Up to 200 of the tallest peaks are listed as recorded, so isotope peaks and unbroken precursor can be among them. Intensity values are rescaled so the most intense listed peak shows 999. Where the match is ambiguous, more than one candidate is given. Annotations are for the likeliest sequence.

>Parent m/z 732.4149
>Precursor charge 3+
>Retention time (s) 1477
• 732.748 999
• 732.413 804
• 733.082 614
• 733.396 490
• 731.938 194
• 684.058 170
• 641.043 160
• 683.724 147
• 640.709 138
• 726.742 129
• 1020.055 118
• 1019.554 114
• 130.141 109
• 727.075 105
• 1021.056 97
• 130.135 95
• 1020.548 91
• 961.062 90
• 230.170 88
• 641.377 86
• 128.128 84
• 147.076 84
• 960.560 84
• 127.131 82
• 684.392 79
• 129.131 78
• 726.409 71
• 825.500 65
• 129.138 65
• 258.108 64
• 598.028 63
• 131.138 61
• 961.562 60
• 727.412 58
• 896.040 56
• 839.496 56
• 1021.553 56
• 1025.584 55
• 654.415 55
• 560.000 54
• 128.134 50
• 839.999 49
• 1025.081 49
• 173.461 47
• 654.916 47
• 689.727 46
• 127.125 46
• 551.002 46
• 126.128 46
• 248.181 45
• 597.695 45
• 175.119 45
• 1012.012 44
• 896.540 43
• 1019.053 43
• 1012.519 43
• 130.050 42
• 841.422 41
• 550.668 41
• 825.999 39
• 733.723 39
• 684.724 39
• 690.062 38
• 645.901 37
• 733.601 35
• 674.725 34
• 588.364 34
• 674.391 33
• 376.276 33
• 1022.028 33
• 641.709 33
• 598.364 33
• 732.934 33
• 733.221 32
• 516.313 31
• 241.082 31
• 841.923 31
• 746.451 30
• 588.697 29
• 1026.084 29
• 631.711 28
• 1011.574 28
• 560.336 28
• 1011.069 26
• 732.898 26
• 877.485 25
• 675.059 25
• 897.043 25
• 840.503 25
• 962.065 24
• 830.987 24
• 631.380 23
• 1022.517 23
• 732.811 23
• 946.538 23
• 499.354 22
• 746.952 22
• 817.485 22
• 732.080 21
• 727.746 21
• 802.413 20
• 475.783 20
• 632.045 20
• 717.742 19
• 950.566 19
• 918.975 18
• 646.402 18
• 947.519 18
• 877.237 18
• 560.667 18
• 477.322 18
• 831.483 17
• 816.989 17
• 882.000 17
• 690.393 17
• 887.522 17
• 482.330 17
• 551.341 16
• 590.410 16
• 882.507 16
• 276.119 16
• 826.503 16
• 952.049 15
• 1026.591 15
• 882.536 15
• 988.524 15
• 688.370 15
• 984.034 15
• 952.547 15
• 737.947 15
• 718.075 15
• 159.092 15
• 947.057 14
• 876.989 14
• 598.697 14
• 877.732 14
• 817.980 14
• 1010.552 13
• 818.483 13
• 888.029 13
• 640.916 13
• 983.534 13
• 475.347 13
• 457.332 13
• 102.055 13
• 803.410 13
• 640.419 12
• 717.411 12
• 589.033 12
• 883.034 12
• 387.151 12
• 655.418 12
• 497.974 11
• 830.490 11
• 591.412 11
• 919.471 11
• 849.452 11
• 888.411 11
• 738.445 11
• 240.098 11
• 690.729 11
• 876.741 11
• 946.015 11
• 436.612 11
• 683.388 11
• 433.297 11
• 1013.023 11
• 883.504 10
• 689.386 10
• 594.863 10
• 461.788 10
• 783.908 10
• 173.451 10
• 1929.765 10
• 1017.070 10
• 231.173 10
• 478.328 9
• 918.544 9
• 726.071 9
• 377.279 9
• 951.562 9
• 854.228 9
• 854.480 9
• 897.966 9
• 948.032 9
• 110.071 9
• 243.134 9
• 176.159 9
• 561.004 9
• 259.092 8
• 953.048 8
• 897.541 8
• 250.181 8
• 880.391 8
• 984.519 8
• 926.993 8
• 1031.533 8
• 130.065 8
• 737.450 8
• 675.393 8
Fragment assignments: 147.076 -> y1 +Q | 276.119 -> y2 +E | 888.411 -> y7 | 926.993 -> y14++ | 499.354 -> b2 +[TMT6plex]-LR | 250.181 -> b2++ | 950.566 -> b7 | 475.783 -> b7++ | 654.415 -> b8++ +K[TMT6plex] | 746.451 -> b10++ +PS | 839.496 -> b11++ +W | 896.040 -> b12++ +L | 960.560 -> b13++ +E | 1025.081 -> b14++ +E | 258.108 -> y2-H2O | 259.092 -> y2-NH3 | 387.151 -> y3-H2O | 482.330 -> b2-NH3 | 645.901 -> b8-NH3++ | 737.450 -> b10-H2O++ | 737.947 -> b10-NH3++ | 830.490 -> b11-H2O++ | 830.987 -> b11-NH3++ | 887.522 -> b12-NH3++ | 952.049 -> b13-NH3++ | 726.409 -> precursor-H2O+++ | 726.742 -> precursor-NH3+++ | 732.413 -> precursor+++ | 102.055 -> Imm-E | 159.092 -> Imm-W | 230.170 -> tag ion | 126.128 -> reporter | 127.125 -> reporter | 127.131 -> reporter | 128.128 -> reporter | 128.134 -> reporter | 129.131 -> reporter | 129.138 -> reporter | 130.135 -> reporter | 130.141 -> reporter | 131.138 -> reporter | 231.173 -> tag ion 13C | 646.402 -> b8-NH3++ 13C | 654.916 -> b8++ 13C | 655.418 -> b8++ 13C2 | 727.075 -> precursor-NH3+++ 13C | 727.412 -> precursor-NH3+++ 13C2 | 727.746 -> precursor-NH3+++ 13C3 | 732.748 -> precursor+++ 13C | 738.445 -> b10-NH3++ 13C | 746.952 -> b10++ 13C | 831.483 -> b11-NH3++ 13C | 839.999 -> b11++ 13C | 840.503 -> b11++ 13C2 | 888.029 -> b12-NH3++ 13C | 896.540 -> b12++ 13C | 897.043 -> b12++ 13C2 | 897.541 -> b12++ 13C3 | 951.562 -> b7 13C | 952.547 -> b13-NH3++ 13C | 953.048 -> b13-NH3++ 13C2 | 961.062 -> b13++ 13C | 961.562 -> b13++ 13C2 | 962.065 -> b13++ 13C3 | 1025.584 -> b14++ 13C | 1026.084 -> b14++ 13C2 | 1026.591 -> b14++ 13C3
Peptide candidates:
1. [TMT6plex]-LRPPGAEK[TMT6plex]PSWLEEQ (99%)
Monoisotopic mass: 2194.2152 Da | Precursor error: +3.5 ppm | Bond coverage: 9 of 14 | From protein: Arfaptin-2 (ARFIP2, P53365) | Protein positions: 327-341 | Species: Homo sapiens | Observed mass: 2194.223 Da | Order taken from the database: P3-E7, P9-S10

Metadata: The sample was prepared from Homo sapiens. Conditions of this sample: material: sperm from semen; clinical group: normal. Proteins were digested with trypsin. The spectra come from Orbitrap Fusion, and fragmentation was by HCD.